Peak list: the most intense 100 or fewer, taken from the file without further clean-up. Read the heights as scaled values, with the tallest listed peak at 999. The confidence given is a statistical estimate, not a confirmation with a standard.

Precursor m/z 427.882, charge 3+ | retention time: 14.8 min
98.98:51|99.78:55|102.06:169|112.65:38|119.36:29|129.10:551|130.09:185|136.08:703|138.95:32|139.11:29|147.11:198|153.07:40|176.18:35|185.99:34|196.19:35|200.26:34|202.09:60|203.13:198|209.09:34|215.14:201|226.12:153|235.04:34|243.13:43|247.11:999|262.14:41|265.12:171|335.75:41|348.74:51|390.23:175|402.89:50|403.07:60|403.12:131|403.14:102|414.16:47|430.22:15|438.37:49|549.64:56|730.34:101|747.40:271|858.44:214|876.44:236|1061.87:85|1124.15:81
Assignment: EYIEDNKKDK
Chance of being right: 0.99
Modifications: none | Chemical formula: C55H88N14O21 | Monoisotopic mass: 1280.6248 Da | Explained intensity: 49% | Bonds covered: 5 of 9 | Precursor neutral mass: 1280.624 Da | Order taken from the database: E1-I3, D5-K7
Explained peaks:
ion	m/z
y1+	147.11
y2+	262.14
y3+	390.23
y6+	747.40
y7+	876.44
y1-H2O+	129.10
y1-NH3+	130.09
y7-H2O+	858.44
a1+	102.06
a2+	265.12
Imm-Y	136.08

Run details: In terms of species, the sample is from Schistosoma mansoni. Adult worms perfused from mice at 45 days, fixed in RNAlater, microdissected; sonicated, RapiGest denaturation, reduction/alkylation, trypsin digestion; nano-LC-MS/MS DDA on Q Exactive HF, Orbitrap Fusion (CID/HCD) or Q Exactive (geLC). Experimental condition: material: esophageal fragment; time: adult, 45 days after mouse infection. The protease here was trypsin.